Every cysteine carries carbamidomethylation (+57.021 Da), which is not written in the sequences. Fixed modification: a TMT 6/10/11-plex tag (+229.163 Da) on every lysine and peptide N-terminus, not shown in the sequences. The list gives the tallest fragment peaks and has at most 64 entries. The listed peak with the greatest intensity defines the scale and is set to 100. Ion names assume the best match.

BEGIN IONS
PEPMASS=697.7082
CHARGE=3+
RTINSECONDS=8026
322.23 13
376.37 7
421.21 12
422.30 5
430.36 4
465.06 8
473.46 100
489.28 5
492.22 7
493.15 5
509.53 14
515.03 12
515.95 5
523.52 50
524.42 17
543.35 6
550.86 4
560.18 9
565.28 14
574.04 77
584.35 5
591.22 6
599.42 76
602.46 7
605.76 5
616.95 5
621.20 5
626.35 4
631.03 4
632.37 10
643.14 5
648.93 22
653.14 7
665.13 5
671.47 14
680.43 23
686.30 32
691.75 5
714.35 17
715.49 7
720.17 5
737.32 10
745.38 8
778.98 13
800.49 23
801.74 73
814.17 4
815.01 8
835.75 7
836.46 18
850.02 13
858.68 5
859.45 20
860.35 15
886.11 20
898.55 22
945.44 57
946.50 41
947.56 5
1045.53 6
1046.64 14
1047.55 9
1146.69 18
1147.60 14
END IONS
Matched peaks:
322.23 y2 +FR
421.21 y3 +V
492.22 y4 +A
591.22 y5 +V
945.44 y8 +PEQ
473.46 y8^2
1046.64 y9 +T
616.95 y10^2 +W
745.38 b5
859.45 b6 +N
1045.53 b7 +W
1146.69 b8 +T
574.04 b8^2
800.49 b12^2
515.03 y9-H2O^2
778.98 y13-H2O^2
489.28 a3
602.46 a4
523.52 y9^2 or b7^2
422.30 y3 iso1
946.50 y8 iso1
1047.55 y9 iso1
1147.60 b8 iso1
Leading candidate: SVTLDNWTPEQVAVFR, 98%
Modified residues: only the fixed ones
Error: +1.4 ppm
Cleavages seen: 8 of 15
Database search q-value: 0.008
From protein: Zinc finger protein (PAPYR_801, A0ABQ8UUI6)
Residues: 75-90
Neutral mass: 2090.103 Da
Residues whose order the peaks leave open: S1-D5, P9-Q11, F15-R16

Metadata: In terms of species, the sample is from Paratrimastix pyriformis. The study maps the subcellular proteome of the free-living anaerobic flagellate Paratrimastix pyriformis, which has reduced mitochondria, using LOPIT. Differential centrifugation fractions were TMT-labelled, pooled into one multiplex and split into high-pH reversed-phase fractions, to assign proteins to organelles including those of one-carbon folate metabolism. Sample conditions: material: cells; tmt channels: differential centrifugation subcellular fractions (LOPIT). Protein digestion was performed with trypsin. Fragmentation was carried out by CID, with Orbitrap Fusion as the instrument. Low-resolution MS/MS; allow 0.5 m/z on fragment masses.